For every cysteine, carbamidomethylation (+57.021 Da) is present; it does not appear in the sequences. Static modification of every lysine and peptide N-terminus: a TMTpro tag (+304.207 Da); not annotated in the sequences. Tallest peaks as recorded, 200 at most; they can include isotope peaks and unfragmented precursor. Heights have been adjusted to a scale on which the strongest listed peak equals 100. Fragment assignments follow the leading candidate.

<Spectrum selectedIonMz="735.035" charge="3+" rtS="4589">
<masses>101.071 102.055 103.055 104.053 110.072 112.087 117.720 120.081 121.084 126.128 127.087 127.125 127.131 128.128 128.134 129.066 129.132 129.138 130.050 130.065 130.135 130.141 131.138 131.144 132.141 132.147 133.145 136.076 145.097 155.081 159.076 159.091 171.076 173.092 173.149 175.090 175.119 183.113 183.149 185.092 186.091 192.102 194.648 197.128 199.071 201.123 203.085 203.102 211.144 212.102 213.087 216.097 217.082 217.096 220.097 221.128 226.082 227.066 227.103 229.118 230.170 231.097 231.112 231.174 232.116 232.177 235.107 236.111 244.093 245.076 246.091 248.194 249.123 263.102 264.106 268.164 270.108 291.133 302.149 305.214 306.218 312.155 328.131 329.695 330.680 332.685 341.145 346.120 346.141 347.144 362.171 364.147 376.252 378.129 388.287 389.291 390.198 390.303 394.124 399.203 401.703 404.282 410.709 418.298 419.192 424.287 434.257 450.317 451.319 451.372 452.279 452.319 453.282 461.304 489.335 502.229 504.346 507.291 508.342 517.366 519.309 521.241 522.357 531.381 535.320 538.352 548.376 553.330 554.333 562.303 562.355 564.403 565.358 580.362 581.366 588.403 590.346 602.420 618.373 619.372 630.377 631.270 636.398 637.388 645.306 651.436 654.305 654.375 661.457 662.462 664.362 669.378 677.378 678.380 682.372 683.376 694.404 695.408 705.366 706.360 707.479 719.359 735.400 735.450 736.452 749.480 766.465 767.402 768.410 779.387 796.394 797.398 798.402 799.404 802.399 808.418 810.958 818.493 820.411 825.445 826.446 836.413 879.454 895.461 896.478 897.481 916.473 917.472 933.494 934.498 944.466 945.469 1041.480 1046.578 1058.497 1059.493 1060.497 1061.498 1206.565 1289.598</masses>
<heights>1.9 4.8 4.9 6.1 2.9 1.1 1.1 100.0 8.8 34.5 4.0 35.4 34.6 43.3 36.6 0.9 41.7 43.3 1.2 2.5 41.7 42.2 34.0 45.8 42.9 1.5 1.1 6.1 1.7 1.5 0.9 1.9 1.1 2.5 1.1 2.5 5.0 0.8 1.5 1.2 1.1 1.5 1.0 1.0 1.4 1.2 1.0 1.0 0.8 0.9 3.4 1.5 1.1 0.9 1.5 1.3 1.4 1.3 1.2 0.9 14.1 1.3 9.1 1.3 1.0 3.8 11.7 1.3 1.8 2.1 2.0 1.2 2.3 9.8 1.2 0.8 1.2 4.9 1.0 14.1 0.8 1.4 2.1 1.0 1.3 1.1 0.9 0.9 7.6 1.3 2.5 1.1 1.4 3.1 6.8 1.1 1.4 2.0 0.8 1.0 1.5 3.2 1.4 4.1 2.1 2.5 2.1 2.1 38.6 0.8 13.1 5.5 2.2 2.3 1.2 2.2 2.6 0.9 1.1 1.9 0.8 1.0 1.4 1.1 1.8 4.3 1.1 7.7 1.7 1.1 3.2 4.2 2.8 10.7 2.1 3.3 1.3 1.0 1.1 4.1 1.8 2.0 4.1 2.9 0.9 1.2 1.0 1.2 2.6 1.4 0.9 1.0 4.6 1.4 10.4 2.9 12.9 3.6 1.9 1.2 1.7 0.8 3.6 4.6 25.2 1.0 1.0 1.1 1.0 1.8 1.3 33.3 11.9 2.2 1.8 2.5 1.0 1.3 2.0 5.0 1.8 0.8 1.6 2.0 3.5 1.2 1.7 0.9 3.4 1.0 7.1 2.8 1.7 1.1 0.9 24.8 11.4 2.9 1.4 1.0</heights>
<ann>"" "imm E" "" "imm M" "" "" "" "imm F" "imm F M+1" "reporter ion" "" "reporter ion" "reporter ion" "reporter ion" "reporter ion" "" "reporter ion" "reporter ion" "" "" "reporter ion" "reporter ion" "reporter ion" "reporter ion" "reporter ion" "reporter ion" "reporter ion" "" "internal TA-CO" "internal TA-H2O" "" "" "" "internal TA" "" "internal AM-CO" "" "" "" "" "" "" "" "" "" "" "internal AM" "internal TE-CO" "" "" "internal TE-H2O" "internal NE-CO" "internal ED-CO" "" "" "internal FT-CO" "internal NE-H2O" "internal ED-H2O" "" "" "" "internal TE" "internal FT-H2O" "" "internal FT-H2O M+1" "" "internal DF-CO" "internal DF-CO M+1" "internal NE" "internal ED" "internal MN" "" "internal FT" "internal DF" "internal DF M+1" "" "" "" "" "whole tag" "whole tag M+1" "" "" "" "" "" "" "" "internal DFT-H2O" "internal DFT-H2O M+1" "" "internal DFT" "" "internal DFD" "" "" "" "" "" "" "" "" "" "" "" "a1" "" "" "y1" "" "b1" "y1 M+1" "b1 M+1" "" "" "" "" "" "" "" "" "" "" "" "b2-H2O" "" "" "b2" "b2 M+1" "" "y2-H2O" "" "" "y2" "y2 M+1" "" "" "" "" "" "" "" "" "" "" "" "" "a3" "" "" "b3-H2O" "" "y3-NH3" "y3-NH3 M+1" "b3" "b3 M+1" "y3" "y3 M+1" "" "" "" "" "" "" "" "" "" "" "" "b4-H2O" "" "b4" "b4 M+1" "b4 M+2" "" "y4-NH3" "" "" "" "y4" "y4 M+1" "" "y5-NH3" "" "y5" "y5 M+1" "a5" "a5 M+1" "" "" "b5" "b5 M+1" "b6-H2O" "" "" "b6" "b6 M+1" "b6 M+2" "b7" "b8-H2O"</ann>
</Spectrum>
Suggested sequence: FTEDFDFTAMNEK (prob. 99%)
Molecular formula: C87[13C]14H149N17[15N]4O31S; Bond coverage: 12 of 12; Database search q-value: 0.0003; Stretches of unproven order: none

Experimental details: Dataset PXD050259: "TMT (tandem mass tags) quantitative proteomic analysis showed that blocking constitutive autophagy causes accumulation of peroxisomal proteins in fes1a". Source species: Arabidopsis thaliana. Recorded for this sample: material: seedlings; medium: MS solid medium. Digestion enzyme: trypsin. The instrument was Q Exactive HF, and the fragmentation method was HCD.